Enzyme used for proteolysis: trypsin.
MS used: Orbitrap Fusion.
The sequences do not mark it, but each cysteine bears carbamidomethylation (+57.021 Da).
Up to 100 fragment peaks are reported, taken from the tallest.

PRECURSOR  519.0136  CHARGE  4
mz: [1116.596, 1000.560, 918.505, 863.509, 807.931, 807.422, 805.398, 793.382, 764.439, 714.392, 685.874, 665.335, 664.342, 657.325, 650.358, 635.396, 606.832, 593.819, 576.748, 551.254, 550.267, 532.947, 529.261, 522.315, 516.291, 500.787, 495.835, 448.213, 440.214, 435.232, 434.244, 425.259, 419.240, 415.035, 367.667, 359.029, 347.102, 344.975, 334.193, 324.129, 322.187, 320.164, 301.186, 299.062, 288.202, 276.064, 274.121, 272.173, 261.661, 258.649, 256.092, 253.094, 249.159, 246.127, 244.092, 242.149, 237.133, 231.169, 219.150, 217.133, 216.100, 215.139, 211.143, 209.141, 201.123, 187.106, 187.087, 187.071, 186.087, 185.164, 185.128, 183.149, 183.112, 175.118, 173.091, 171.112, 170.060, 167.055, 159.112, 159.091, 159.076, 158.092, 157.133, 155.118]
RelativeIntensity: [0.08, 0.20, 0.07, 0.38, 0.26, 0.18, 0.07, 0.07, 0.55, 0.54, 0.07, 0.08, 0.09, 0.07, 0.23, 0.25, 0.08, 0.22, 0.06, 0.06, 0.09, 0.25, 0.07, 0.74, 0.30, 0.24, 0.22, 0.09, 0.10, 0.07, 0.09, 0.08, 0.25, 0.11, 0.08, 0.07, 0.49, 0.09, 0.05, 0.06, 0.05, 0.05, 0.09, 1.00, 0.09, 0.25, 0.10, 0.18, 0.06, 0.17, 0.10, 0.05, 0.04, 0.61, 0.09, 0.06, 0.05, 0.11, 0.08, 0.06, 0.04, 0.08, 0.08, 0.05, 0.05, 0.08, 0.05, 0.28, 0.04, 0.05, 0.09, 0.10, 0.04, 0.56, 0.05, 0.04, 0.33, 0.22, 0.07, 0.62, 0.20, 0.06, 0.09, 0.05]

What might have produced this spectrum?
ADCLWGALADHVELPHLR
Confidence: secure, 99%

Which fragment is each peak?
157.133 [AL-CO internal]; 158.092 [y1-NH3]; 159.076 [a2]; 159.091 [imm W]; 175.118 [y1]; 183.149 [LP-CO internal]; 185.128 [AL internal]; 187.071 [b2]; 209.141 [HV-CO internal]; 211.143 [LP internal]; 237.133 [HV internal]; 242.149 [GAL internal]; 246.127 [CL-CO internal]; 253.094 [DH internal]; 261.661 [y4 2+]; 274.121 [CL internal]; 276.064 [DC internal]; 288.202 [y2]; 324.129 [ADH internal]; 334.193 [y8 3+]; 347.102 [b3]; 425.259 [y3]; 500.787 [y8 2+]; 522.315 [y4]; 593.819 [y10 2+]; 635.396 [y5]; 650.358 [y11 2+]; 685.874 [y12 2+]; 714.392 [y13 2+]; 764.439 [y6]; 807.422 [y14 2+]; 863.509 [y7]; 1000.560 [y8]

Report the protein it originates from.
Phosphonate monoester hydrolase, putative (SPOA0390, Q5LKJ1, Ruegeria pomeroyi), residues 17 to 34.

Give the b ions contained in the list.
b2 and b3.

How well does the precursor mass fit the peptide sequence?
Calculation gives m/z 519.0138, hence an error of -0.4 ppm.